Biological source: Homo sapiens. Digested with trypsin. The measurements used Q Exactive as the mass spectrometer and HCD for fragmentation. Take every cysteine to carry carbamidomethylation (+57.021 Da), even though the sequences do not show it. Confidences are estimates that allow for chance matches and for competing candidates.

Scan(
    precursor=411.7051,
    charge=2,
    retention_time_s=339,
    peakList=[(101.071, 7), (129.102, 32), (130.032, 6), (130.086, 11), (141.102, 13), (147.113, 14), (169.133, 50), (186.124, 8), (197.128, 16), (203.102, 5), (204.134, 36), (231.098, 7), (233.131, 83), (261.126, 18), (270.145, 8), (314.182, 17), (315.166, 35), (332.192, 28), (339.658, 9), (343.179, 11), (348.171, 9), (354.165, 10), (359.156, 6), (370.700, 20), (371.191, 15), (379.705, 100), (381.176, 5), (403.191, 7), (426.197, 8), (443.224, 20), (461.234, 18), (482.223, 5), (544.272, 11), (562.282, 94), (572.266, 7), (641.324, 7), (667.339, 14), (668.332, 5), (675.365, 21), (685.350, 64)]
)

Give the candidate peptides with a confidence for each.
M(ox)LTEQGK (confidence 0.99)

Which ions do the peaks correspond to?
{"immonium Q": 101.071, "y1-H2O": 129.102, "y1-NH3": 130.086, "y1": 147.113, "y2-H2O": 186.124, "b2-CH4SO": 197.128, "int TE-CO": 203.102, "y2": 204.134, "int TE": 231.098, "a2": 233.131, "b2": 261.126, "y3-H2O": 314.182, "y3-NH3": 315.166, "y3": 332.192, "int TEQ": 359.156, "precursor-CH4SO++": 379.705, "precursor-NH3++": 403.191, "y4-H2O": 443.224, "y4": 461.234, "y5-H2O": 544.272, "y5": 562.282, "y6": 675.365}

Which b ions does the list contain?
b2.